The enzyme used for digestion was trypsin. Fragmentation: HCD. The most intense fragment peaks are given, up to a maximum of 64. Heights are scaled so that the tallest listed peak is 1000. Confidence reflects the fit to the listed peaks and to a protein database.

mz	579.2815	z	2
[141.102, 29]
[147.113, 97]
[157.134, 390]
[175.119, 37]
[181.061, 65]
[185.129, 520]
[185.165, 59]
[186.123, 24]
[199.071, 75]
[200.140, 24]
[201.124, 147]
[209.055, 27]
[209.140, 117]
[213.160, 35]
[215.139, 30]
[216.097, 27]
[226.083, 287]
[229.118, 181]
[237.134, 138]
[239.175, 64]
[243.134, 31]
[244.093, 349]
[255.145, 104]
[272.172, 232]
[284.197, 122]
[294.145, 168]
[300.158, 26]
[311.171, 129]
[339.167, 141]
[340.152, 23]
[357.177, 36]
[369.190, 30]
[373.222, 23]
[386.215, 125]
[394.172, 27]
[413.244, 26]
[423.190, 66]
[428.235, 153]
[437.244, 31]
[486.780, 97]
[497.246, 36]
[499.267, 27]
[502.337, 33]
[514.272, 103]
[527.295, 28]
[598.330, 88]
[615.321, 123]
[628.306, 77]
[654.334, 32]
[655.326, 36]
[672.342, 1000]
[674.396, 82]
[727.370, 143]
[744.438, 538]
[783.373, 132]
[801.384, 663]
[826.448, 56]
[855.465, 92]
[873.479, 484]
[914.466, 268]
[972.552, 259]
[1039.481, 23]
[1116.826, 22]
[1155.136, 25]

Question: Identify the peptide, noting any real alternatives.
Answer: ENLEGTQNPR (99%)

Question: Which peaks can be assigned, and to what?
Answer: y1 175.119, internal LE-28 215.139, a2 216.097, b2-18 226.083, internal LE 243.134, b2 244.093, y2-17 255.145, y2 272.172, internal LEG 300.158, b3-18 339.167, b3-17 340.152, b3 357.177, y3-17 369.190, y3 386.215, y4-17 497.246, y4 514.272, y5 615.321, y6-18 654.334, y6 672.342, y7-18 783.373, y7 801.384, y8 914.466

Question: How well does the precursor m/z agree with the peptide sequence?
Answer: Theoretical m/z 579.2809; mass error +1.0 ppm.

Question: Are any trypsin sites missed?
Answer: None were missed.